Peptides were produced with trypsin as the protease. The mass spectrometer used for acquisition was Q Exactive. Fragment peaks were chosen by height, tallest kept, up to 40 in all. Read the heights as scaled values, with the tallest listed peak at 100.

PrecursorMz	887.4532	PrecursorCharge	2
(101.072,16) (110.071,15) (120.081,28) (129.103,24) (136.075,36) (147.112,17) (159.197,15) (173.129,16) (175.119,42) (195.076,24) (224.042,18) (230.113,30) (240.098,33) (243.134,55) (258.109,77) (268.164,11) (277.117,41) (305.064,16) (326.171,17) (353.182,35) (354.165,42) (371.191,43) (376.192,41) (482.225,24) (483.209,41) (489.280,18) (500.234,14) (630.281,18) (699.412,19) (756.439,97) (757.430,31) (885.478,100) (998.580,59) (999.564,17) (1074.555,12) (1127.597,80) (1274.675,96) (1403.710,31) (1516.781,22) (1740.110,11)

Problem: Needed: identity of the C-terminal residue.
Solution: Arginine, R.

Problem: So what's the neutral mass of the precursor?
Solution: 1772.892 Da = 2 × (m/z − 1.00728).

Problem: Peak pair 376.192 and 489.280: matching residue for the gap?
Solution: The two peaks differ by 113.088; this matches leucine or isoleucine (L/I), residue mass 113.084.

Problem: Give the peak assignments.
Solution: 175.119 y1 +R; 376.192 y3 +SN; 489.280 y4 +I; 699.412 y6 +PI; 756.439 y7 +G; 885.478 y8 +E; 1127.597 y10 +EL; 1274.675 y11 +F; 1403.710 y12 +E; 1516.781 y13 +L; 258.109 b2 +QE; 371.191 b3 +L; 500.234 b4 +E; 240.098 b2-18; 353.182 b3-18; 354.165 b3-17; 482.225 b4-18; 483.209 b4-17; 630.281 b5-17; 101.072 a1; 230.113 a2; 243.134 internal EL; 268.164 internal GPI; 277.117 internal EF; 120.081 immonium F

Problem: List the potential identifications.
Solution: QELEFELEGPIISNR, probability 0.99

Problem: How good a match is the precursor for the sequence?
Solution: We calculate m/z 887.4545, so the error is -1.5 ppm.

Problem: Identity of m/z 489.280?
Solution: m/z 489.280 is labelled y4, which refers to the last 4 residues (ISNR), charge 1+.